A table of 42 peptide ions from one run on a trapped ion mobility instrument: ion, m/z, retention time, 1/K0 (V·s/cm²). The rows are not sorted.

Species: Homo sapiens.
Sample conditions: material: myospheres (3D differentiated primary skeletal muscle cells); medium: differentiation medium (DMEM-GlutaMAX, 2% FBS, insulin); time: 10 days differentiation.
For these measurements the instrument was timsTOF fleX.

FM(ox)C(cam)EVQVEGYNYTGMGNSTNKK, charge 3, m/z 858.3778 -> 1/K0 1.025, RT 23.2 min
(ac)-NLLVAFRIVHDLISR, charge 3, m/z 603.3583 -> 1/K0 0.874, RT 39.2 min
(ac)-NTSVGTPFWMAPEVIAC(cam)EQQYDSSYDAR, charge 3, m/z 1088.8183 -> 1/K0 1.156, RT 35.1 min
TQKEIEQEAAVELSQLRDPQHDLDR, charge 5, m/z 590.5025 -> 1/K0 0.861, RT 30.0 min
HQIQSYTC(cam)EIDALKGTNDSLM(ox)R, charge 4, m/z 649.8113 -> 1/K0 0.869, RT 24.5 min
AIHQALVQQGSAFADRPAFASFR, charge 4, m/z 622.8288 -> 1/K0 0.900, RT 27.7 min
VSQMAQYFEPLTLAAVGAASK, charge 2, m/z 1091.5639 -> 1/K0 1.238, RT 41.2 min
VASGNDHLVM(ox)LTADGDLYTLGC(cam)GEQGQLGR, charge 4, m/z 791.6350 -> 1/K0 1.008, RT 32.1 min
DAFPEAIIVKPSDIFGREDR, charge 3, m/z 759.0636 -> 1/K0 0.956, RT 35.2 min
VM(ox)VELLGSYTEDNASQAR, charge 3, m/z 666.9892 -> 1/K0 0.914, RT 28.9 min
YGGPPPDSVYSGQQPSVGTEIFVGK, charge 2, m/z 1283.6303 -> 1/K0 1.271, RT 31.7 min
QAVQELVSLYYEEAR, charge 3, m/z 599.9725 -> 1/K0 0.868, RT 37.0 min
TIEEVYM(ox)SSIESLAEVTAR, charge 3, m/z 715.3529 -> 1/K0 0.960, RT 40.5 min
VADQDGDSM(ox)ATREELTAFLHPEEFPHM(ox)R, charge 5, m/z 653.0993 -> 1/K0 0.898, RT 30.9 min
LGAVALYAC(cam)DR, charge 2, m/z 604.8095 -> 1/K0 0.891, RT 23.9 min
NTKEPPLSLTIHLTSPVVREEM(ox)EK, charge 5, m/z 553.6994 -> 1/K0 0.872, RT 27.3 min
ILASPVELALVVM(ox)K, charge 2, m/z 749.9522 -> 1/K0 1.092, RT 38.5 min
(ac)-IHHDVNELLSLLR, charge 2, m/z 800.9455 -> 1/K0 1.038, RT 41.6 min
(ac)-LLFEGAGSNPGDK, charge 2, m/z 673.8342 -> 1/K0 0.930, RT 16.9 min
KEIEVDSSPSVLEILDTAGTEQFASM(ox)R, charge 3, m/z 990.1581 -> 1/K0 1.024, RT 38.5 min
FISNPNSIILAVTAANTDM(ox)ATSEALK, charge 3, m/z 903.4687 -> 1/K0 1.132, RT 40.5 min
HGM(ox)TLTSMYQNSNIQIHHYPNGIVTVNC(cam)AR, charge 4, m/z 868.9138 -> 1/K0 0.999, RT 25.5 min
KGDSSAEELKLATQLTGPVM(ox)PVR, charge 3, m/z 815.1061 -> 1/K0 1.006, RT 28.3 min
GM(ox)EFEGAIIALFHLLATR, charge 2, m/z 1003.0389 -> 1/K0 1.267, RT 42.1 min
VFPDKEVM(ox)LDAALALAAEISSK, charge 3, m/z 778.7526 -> 1/K0 1.036, RT 41.8 min
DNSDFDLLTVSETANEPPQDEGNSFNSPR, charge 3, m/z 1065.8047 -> 1/K0 1.029, RT 34.9 min
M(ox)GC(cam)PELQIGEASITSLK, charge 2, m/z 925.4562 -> 1/K0 1.106, RT 32.0 min
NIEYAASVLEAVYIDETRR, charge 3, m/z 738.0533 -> 1/K0 0.972, RT 40.9 min
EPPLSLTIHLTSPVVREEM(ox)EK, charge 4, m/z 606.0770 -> 1/K0 0.897, RT 30.5 min
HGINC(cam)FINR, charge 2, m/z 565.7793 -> 1/K0 0.865, RT 17.1 min
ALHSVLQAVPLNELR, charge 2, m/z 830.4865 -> 1/K0 1.072, RT 31.5 min
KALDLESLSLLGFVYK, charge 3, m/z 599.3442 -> 1/K0 0.896, RT 41.4 min
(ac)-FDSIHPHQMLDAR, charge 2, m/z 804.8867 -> 1/K0 1.007, RT 19.6 min
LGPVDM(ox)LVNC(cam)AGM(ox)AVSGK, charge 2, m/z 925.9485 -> 1/K0 1.098, RT 33.1 min
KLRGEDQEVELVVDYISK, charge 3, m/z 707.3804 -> 1/K0 0.863, RT 33.1 min
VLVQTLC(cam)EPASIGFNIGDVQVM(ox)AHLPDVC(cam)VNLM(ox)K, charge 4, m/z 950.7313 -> 1/K0 1.084, RT 40.6 min
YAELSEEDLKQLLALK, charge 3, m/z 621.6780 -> 1/K0 0.860, RT 36.9 min
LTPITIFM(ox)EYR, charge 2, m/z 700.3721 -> 1/K0 0.975, RT 36.6 min
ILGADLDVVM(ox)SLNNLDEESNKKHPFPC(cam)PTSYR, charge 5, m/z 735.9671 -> 1/K0 0.978, RT 33.2 min
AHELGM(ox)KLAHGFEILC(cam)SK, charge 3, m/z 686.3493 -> 1/K0 0.940, RT 29.0 min
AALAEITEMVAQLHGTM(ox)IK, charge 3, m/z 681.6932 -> 1/K0 0.927, RT 39.1 min
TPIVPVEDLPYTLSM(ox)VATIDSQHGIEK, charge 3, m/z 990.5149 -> 1/K0 1.161, RT 40.4 min